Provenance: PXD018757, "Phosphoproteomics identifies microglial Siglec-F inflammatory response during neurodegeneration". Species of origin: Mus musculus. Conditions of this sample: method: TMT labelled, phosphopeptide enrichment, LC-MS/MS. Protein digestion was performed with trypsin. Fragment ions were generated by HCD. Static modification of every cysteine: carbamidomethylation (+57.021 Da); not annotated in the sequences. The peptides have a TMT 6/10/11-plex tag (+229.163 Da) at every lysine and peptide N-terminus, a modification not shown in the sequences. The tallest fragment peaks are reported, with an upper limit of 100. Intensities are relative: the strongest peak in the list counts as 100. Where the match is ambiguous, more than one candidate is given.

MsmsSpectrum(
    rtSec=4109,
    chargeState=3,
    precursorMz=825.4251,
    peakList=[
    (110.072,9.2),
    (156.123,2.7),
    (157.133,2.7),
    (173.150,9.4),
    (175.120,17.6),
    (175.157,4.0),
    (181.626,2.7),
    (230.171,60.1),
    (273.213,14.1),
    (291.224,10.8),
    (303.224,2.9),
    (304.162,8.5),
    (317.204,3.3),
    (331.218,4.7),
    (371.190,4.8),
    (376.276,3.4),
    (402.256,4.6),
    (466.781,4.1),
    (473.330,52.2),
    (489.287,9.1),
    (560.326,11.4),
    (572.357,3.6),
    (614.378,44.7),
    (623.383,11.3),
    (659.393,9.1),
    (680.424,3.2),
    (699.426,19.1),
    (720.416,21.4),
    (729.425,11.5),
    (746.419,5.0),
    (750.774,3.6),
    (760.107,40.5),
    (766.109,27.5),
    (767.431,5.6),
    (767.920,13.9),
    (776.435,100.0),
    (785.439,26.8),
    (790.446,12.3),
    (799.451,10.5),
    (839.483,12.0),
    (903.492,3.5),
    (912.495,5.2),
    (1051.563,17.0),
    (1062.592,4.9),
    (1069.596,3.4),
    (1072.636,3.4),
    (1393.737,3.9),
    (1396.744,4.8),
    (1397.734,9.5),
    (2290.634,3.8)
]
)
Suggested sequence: TASAVAGKT[Phospho]PDAS[Phospho]PEPK, probability 0.99
Modified residues: phosphorylation on T9 and phosphorylation on S13 | Mass error: +2.4 ppm | Intensity explained: 40% | Bonds covered: 8 of 16 | Organism: Mus musculus | Observed mass: 2473.253 Da
Peak identities:
  230.171 tag ion
  303.224 a1
  331.218 b1
  376.276 y1
  402.256 b2
  473.330 y2
  489.287 b3
  560.326 b4
  614.378 b9-H3PO4^2+
  659.393 b5
  699.426 y4
  720.416 b11-H3PO4^2+
  839.483 y6-H3PO4
  1051.563 y8-H3PO4